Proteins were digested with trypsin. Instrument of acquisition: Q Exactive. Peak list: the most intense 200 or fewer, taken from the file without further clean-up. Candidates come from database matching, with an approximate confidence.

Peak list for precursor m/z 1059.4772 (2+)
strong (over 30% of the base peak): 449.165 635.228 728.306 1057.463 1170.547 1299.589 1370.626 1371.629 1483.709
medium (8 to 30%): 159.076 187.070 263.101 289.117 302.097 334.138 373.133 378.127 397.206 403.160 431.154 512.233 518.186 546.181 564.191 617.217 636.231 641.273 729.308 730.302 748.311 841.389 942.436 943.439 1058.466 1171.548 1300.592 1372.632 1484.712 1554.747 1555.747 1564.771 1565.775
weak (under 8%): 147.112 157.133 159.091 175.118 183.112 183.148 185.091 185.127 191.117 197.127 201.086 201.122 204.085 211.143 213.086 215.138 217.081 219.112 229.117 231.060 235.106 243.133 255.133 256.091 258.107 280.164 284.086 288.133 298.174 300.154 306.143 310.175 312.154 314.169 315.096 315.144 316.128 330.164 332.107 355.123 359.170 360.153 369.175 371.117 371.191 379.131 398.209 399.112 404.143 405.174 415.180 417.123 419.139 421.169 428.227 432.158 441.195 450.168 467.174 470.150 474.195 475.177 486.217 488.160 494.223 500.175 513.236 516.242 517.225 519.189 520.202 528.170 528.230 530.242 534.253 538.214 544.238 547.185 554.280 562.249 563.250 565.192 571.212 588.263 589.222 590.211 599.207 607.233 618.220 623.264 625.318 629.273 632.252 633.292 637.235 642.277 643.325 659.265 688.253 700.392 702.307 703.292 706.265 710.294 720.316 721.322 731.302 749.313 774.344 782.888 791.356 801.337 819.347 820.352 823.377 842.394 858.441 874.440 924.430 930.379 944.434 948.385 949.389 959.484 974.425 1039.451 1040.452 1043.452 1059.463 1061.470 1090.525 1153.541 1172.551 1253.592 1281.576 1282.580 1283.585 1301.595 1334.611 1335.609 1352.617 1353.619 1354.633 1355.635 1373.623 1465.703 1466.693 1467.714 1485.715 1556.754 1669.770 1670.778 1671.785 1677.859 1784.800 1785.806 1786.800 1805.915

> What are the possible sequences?
- N[Deamidated]AFDDAIAELDTLSEDSYK	very strong

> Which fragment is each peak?
147.112 [y1]; 157.133 [internal-AI-CO]; 159.076 [a2]; 183.112 [internal-LS-H2O]; 185.127 [internal-AI]; 187.070 [b2]; 191.117 [internal-AF-CO]; 197.127 [internal-TL-H2O]; 201.086 [internal-AE]; 201.122 [internal-LS]; 215.138 [internal-TL]; 217.081 [internal-DT]; 219.112 [internal-AF]; 229.117 [internal-LD]; 231.060 [internal-DD]; 235.106 [internal-FD-CO]; 243.133 [internal-EL]; 263.101 [internal-FD]; 300.154 [internal-DAI]; 302.097 [internal-DDA]; 306.143 [a3]; 310.175 [y2]; 312.154 [internal-LDT-H2O]; 314.169 [internal-IAE]; 316.128 [b3-H2O]; 330.164 [internal-LDT]; 332.107 [internal-SED]; 334.138 [b3]; 371.191 [internal-DAIA]; 378.127 [internal-FDD]; 379.131 [internal-FDD 13C]; 397.206 [y3]; 398.209 [y3 13C]; 415.180 [internal-DDAI]; 419.139 [internal-SEDS]; 421.169 [a4]; 431.154 [b4-H2O]; 432.158 [b4-H2O 13C]; 449.165 [b4]; 450.168 [b4 13C]; 494.223 [y4-H2O]; 512.233 [y4]; 513.236 [y4 13C]; 546.181 [b5-H2O]; 547.185 [b5-H2O 13C]; 564.191 [b5]; 565.192 [b5 13C]; 607.233 [a6]; 617.217 [b6-H2O]; 618.220 [b6-H2O 13C]; 623.264 [y5-H2O]; 635.228 [b6]; 636.231 [b6 13C]; 637.235 [b6 13C2]; 641.273 [y5]; 642.277 [y5 13C]; 710.294 [y6-H2O]; 720.316 [a7]; 721.322 [a7 13C]; 728.306 [y6]; 729.308 [y6 13C]; 730.302 [b7-H2O]; 731.302 [b7-H2O 13C]; 748.311 [b7]; 749.313 [b7 13C]; 791.356 [a8]; 801.337 [b8-H2O]; 819.347 [b8]; 820.352 [b8 13C]; 823.377 [y7-H2O]; 841.389 [y7]; 842.394 [y7 13C]; 924.430 [y8-H2O]; 930.379 [b9-H2O]; 942.436 [y8]; 943.439 [y8 13C]; 944.434 [y8 13C2]; 948.385 [b9]; 949.389 [b9 13C]; 1039.451 [y9-H2O]; 1040.452 [y9-H2O 13C]; 1057.463 [y9]; 1058.466 [y9 13C]; 1059.463 [prec^2+]; 1061.470 [b10]; 1170.547 [y10]; 1171.548 [y10 13C]; 1172.551 [y10 13C2]; 1281.576 [y11-H2O]; 1282.580 [y11-H2O 13C]; 1283.585 [y11-H2O 13C2]; 1299.589 [y11]; 1300.592 [y11 13C]; 1301.595 [y11 13C2]; 1352.617 [y12-H2O]; 1353.619 [y12-H2O 13C]; 1354.633 [y12-H2O 13C2]; 1355.635 [y12-H2O 13C3]; 1370.626 [y12]; 1371.629 [y12 13C]; 1372.632 [y12 13C2]; 1465.703 [y13-H2O]; 1466.693 [y13-NH3]; 1483.709 [y13]; 1484.712 [y13 13C]; 1485.715 [y13 13C2]; 1554.747 [y14]; 1555.747 [y14 13C]; 1556.754 [y14 13C2]; 1669.770 [y15]; 1670.778 [y15 13C]; 1671.785 [y15 13C2]; 1784.800 [y16]; 1785.806 [y16 13C]; 1786.800 [y16 13C2]